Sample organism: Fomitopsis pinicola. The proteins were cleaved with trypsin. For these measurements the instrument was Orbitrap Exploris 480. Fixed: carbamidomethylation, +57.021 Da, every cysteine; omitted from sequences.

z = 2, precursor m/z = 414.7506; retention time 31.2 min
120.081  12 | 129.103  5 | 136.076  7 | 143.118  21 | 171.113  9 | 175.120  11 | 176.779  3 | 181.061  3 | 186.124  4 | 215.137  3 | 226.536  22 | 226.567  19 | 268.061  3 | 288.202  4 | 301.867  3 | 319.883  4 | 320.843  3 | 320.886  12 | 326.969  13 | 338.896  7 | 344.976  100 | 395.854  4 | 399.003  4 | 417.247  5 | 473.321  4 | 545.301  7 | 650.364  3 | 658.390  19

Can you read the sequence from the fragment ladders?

Precursor record: m/z 414.7506 | charge 2+ | neutral mass 827.487 Da.

y ladder, read from the C-terminal end, beginning with water plus a proton (19.018):
y1 175.120: +156.102 = R
y2 288.202: +113.082 = L/I
y3 417.247: +129.045 = E
y4 545.301: +128.054 = Q
y5 658.390: +113.089 = L/I
Step from the final y ion to the whole peptide (MH+): 170.10 = perhaps A + V, or G + L/I (order unknown)

So far the sequence reads [170.10]LQELR, with masses in place of the unread parts. L = Leu or Ile.

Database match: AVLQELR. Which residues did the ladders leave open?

The gap of 170.10 is AV, calculated 170.106.
Calculated mass 827.487 Da; observed 827.487 Da.

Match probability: 0.98
Peak annotations: y1 (175.120) | y2 (288.202) | y3 (417.247) | y4 (545.301) | y5 (658.390) | b2 (171.113) | a2 (143.118)